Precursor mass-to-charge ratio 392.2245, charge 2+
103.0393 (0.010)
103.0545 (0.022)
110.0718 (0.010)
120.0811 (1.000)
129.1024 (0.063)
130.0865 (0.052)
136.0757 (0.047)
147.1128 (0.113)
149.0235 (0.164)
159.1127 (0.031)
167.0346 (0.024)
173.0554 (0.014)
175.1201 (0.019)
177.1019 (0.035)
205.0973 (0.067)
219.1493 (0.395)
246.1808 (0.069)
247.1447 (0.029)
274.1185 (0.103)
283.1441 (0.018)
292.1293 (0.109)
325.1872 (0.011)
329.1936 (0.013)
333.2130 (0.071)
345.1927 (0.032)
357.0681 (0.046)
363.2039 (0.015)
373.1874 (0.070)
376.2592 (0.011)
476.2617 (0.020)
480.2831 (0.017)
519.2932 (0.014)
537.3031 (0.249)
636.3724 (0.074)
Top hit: FVGFSVK [99%]
Elemental formula: C39H58N8O9; Taxon: Chlamydomonas reinhardtii
Fragment ions: 120.08: imm F; 129.10: y1-H2O; 130.09: y1-NH3; 147.11: y1; 177.10: internal-GF-CO; 205.10: internal-GF; 219.15: a2; 246.18: y2; 247.14: b2; 274.12: internal-GFS-H2O; 292.13: internal-GFS; 333.21: y3; 480.28: y4; 519.29: y5-H2O; 537.30: y5; 636.37: y6

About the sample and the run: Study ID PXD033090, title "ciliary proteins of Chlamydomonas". The origin of the sample is Chlamydomonas reinhardtii. Sample details: strain: 21gr (CC-1690, mt+); genotype: wild type; material: cilia. The protein sample was treated with trypsin for digestion. These are HCD spectra acquired on Q Exactive HF.